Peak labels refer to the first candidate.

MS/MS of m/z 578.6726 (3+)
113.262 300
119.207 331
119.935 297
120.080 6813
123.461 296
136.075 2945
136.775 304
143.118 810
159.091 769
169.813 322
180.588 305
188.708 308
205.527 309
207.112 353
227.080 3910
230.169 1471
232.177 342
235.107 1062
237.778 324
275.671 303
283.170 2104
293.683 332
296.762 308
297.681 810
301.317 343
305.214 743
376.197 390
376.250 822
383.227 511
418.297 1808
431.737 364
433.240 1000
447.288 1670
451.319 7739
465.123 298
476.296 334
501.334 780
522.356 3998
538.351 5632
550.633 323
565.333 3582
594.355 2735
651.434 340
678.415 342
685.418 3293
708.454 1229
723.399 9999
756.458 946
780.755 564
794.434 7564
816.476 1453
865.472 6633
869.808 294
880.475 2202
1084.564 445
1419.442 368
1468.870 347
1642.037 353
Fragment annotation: 451.319 = y1 +K[+304.2071], 522.356 = y2 +A, 685.418 = y3 +Y, 756.458 = y4 +A, 376.250 = b1 +[+304.2071]-A, 447.288 = b2 +A, 594.355 = b3 +F, 723.399 = b4 +E, 794.434 = b5 +A, 865.472 = b6 +A, 207.112 = internal AY-CO, 235.107 = internal AY, 120.080 = immonium F, 136.075 = immonium Y, 305.214 = cleaved tag
Sequence: [+304.2071]-AAFEAALAYAK[+304.2071]
How sure: very high, 99%
Close rivals: none close
Mods: a TMTpro tag on the N-terminus and a TMTpro tag on K11
Chemical formula: C69[13C]14H130N14[15N]4O21
Calculated mass: 1733.0009 Da
Precursor mass error: -2.8 ppm
Measured neutral mass: 1732.996 Da
Order not shown by the fragments: none

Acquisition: Proteins were subjected to digestion with trypsin. Instrument | Orbitrap Exploris 480. Charge deconvolution was applied to those fragments whose charge was readable.